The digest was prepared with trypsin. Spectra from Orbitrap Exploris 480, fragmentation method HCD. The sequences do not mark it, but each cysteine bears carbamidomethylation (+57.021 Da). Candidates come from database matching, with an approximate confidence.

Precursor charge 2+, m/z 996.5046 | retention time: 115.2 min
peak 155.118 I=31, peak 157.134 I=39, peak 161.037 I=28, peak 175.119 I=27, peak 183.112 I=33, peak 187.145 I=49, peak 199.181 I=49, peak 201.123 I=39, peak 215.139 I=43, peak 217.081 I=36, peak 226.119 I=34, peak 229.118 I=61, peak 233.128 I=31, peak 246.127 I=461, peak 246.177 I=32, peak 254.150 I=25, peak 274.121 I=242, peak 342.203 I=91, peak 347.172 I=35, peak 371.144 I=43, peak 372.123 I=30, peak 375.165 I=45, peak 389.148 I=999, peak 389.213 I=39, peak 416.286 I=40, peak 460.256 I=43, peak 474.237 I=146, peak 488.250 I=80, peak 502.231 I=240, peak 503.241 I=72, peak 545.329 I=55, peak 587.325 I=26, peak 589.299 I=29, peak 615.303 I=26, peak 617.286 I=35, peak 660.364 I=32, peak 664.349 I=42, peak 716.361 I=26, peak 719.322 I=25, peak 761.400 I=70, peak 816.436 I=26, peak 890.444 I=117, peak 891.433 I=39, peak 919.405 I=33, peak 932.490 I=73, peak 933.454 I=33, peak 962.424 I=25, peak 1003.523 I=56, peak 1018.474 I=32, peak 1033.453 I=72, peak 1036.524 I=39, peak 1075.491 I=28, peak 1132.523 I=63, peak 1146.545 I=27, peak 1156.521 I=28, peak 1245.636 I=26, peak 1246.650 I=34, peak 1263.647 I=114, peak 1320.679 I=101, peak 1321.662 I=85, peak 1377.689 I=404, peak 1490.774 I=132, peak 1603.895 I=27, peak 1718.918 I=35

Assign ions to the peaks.
* 246.177 = y2 +VK
* 416.286 = y4 +AV
* 545.329 = y5 +E
* 660.364 = y6 +D
* 761.400 = y7 +T
* 890.444 = y8 +E
* 1003.523 = y9 +I
* 1263.647 = y11 +PY
* 1320.679 = y12 +G
* 1377.689 = y13 +G
* 1490.774 = y14 +I
* 274.121 = b2 +CI
* 389.148 = b3 +D
* 502.231 = b4 +L
* 1245.636 = y11-H2O
* 246.127 = a2
* 474.237 = a4
* 201.123 = ID-CO internal
* 217.081 = TD internal
* 229.118 = ID internal
* 342.203 = IDL internal
* 375.165 = GGPY internal
* 719.322 = PYIETD internal

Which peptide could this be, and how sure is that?
CIDLIGGPYIETDEAVVK
Conf.: confident

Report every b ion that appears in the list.
b2, b3 and b4.

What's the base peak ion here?
At m/z 389.148: b3, corresponding to the first 3 residues (CID), charge 1+.

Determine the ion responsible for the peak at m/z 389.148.
Peak m/z 389.148 -> b3: the first 3 residues (CID), charge 1+.

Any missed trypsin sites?
None were missed.